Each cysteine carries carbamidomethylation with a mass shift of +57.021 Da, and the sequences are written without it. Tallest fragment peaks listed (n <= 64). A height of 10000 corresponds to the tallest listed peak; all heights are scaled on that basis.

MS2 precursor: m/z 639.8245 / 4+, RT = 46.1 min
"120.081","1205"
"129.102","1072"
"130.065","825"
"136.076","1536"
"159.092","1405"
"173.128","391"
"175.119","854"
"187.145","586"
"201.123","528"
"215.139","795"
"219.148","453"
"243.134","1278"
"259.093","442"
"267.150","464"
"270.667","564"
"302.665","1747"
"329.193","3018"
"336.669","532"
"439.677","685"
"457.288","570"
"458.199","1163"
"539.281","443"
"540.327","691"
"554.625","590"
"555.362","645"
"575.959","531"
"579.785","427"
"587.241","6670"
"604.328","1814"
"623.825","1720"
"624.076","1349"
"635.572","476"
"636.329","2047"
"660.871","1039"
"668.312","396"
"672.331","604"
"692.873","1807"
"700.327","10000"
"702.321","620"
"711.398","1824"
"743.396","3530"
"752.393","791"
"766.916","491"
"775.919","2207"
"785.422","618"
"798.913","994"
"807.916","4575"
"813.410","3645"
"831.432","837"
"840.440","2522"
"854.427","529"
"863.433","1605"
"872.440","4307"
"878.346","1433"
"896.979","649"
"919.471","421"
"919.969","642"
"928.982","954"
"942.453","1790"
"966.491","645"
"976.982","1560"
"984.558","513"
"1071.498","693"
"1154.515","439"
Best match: DRADEILEETLLRGPEDM[Oxidation]KPGR
Match confidence: near certain
PTMs: oxidation on M18
Precursor error: +1.5 ppm
Intensity explained: 80%
Bonds covered: 14 of 21
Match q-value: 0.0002
From protein: Filensin (BFSP1, Q06002)
Taxon: Bos taurus
Precursor neutral mass: 2555.269 Da
Labelled peaks:
* 175.119 = y1 +R
* 329.193 = y3 +PG
* 457.288 = y4 +K
* 604.328 = y5 +M[Oxidation]
* 302.665 = y5 2+
* 579.785 = y10 2+
* 636.329 = y11 2+ +L
* 692.873 = y12 2+ +L
* 743.396 = y13 2+ +T
* 807.916 = y14 2+ +E
* 872.440 = y15 2+ +E
* 928.982 = y16 2+ +L
* 458.199 = b4
* 587.241 = b5 +E
* 700.327 = b6 +I
* 813.410 = b7 +L
* 942.453 = b8 +E
* 1071.498 = b9 +E
* 919.471 = b16 2+
* 976.982 = b17 2+ +D
* 540.327 = y5-CH4SO
* 270.667 = y5-CH4SO 2+
* 702.321 = y6-NH3
* 660.871 = y12-CH4SO 2+
* 711.398 = y13-CH4SO 2+
* 775.919 = y14-CH4SO 2+
* 798.913 = y14-H2O 2+
* 840.440 = y15-CH4SO 2+
* 863.433 = y15-H2O 2+
* 896.979 = y16-CH4SO 2+
* 919.969 = y16-H2O 2+
* 672.331 = a6
* 623.825 = precursor-CH4SO 4+
* 635.572 = precursor-NH3 4+
* 187.145 = TL-CO internal
* 215.139 = TL internal
* 243.134 = EI internal
* 259.093 = EE internal
* 624.076 = precursor-CH4SO 4+ M+1

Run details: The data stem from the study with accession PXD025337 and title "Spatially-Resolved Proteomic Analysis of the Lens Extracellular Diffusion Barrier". Biological source: Bos taurus. Recorded for this sample: material: lens cortex (laser capture microdissected). The protease here was trypsin. MS instrument: Q Exactive Plus | fragmentation: HCD.